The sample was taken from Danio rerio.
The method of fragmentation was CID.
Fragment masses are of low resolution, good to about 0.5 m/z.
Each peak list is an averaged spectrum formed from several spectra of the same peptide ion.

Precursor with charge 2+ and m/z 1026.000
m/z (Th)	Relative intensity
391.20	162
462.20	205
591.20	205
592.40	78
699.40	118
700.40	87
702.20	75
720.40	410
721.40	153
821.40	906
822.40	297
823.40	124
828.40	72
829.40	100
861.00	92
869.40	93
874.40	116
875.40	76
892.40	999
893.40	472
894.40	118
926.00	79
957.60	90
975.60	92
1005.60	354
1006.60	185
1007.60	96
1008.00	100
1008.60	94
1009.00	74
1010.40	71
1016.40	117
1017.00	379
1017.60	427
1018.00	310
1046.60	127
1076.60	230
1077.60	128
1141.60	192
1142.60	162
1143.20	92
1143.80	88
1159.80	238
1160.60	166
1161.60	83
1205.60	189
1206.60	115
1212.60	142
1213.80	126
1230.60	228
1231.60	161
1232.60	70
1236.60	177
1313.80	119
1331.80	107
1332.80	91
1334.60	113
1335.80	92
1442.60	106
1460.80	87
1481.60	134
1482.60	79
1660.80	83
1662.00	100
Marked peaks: {"y3 +SER": 391.20, "y4 +A": 462.20, "y5 +E": 591.20, "y6 +E": 720.40, "y7 +T": 821.40, "y8 +A": 892.40, "y9 +L": 1005.60, "y10 +A": 1076.60, "y11 +E": 1205.60, "y12 +E": 1334.60, "y13 +F": 1481.60, "y15^2 +QQ": 869.40, "y16^2 +L": 926.00, "b8": 975.60, "b9 +A": 1046.60, "b10 +L": 1159.80, "b11 +A": 1230.60, "b12 +T": 1331.80, "b13 +E": 1460.80, "b15 +EA": 1660.80, "y6-H2O": 702.20, "y8-H2O": 874.40, "b6-H2O": 699.40, "b7-H2O": 828.40, "b7-NH3": 829.40, "b8-H2O": 957.60, "b10-H2O": 1141.60, "b11-H2O": 1212.60, "b12-H2O": 1313.80, "b13-H2O": 1442.60, "p-H2O^2": 1017.00, "y6 isotope": 721.40, "y7 isotope": 822.40, "y8 isotope": 893.40, "y9 isotope": 1006.60, "y10 isotope": 1077.60, "y11 isotope": 1206.60, "b11 isotope": 1231.60, "b12 isotope": 1332.80, "y13 isotope": 1482.60, "b15 isotope": 1662.00}
Peptide: SLLQQFEEALATEEASER
Certainty: 99%
PTMs: none
Molecular formula: C87H139N23O34
Calculated monoisotopic mass: 2049.9855 Da
Matched intensity: 74%
Residues the ladder does not order: S1-L2, S16-R18